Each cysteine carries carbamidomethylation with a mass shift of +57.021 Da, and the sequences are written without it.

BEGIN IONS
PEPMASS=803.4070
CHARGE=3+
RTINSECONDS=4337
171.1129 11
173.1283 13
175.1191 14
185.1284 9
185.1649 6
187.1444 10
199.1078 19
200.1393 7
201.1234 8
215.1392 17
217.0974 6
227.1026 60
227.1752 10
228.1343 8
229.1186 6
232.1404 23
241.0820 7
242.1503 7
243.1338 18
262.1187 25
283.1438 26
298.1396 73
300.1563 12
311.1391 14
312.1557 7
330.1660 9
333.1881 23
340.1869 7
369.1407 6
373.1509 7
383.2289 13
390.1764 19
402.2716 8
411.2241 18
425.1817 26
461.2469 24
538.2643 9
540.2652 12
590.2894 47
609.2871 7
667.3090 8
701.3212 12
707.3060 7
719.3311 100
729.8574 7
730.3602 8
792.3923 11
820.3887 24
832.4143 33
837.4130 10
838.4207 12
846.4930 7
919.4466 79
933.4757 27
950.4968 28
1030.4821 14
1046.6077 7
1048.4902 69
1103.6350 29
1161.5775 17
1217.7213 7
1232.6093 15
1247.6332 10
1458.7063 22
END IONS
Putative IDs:
  YFNLEGLLPEAIESIEEQTGR (99%)
Mods: none; Monoisotopic mass: 2407.1907 Da; Precursor error: +3.5 ppm; Explained intensity: 86%; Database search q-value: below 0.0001; From protein: NAD-dependent malic enzyme (maeA, B6EK11); Protein positions: 36-56; Neutral mass: 2407.199 Da; Stretches of unproven order: Y1-F2, G6-L7, P9-E10
Peak assignments:
GL internal: 171.1129
SI-CO internal: 173.1283
y1: 175.1191
AI internal: 185.1284
PE-CO internal: 199.1078
NL-CO internal: 200.1393
SI internal: 201.1234
LE-CO internal: 215.1392
PE internal: 227.1026
LL internal: 227.1752
NL internal: 228.1343
y2: 232.1404
LE internal: 243.1338
FN internal: 262.1187
a2: 283.1438
PEA internal: 298.1396
LEG internal: 300.1563
b2: 311.1391
IES-H2O internal: 312.1557
IES internal: 330.1660
y3: 333.1881
LPE internal: 340.1869
LPEA internal: 411.2241
b3: 425.1817
y4: 461.2469
b4: 538.2643
PEAIE internal: 540.2652
y5: 590.2894
b5: 667.3090
y6-H2O: 701.3212
b6-NH3: 707.3060
y6: 719.3311
y13^2+: 729.8574
y13^2+ isotope: 730.3602
b7-NH3: 820.3887
y7: 832.4143
b7: 837.4130
y8: 919.4466
b8-NH3: 933.4757
b8: 950.4968
y9-H2O: 1030.4821
y9: 1048.4902
y10: 1161.5775
y11: 1232.6093
b11: 1247.6332
y13: 1458.7063

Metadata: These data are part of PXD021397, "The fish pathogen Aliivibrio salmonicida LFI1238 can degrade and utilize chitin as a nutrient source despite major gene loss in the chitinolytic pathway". Derived from Aliivibrio salmonicida LFI1238. Conditions of this sample: strain: LFI1238; medium: minimal medium with 1% beta-chitin as sole carbon source; time: mid-exponential phase. Peptides were generated by digestion with trypsin. Run on Q Exactive, fragmented with HCD.